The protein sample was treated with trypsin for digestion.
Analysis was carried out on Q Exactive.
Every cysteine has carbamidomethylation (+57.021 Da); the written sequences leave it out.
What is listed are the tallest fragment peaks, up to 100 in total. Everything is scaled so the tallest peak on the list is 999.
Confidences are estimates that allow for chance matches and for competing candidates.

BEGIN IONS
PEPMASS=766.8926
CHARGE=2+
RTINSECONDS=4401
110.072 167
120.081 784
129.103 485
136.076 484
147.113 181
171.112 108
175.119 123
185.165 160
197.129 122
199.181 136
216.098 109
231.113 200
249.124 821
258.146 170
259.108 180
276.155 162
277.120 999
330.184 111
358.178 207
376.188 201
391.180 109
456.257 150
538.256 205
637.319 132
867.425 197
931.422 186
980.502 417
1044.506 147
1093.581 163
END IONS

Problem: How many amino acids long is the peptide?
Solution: The peptide has 12 residues.

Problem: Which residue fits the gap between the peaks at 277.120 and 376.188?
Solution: Gap of 99.068 observed, consistent with residue mass 99.068 for valine (V).

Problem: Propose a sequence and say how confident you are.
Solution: EFVLLFM[+15.9949]VFDEK
Probability correct: 0.99
Lower-ranked matches: none

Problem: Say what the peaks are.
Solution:
120.081  immonium F
129.103  y1-H2O+
147.113  y1+
249.124  a2+
258.146  y2-H2O+
259.108  b2-H2O+
276.155  y2+
277.120  b2+
358.178  b3-H2O+
376.188  b3+
391.180  y3+
538.256  y4+
637.319  y5+
867.425  y7-CH4SO+
931.422  y7+
980.502  y8-CH4SO+
1044.506  y8+

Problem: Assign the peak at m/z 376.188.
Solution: The peak at m/z 376.188 comes from b3+, that is, the first 3 residues (EFV), charge 1+.

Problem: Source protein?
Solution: Coagulation factor V (F5, O88783), residues 1728 to 1739.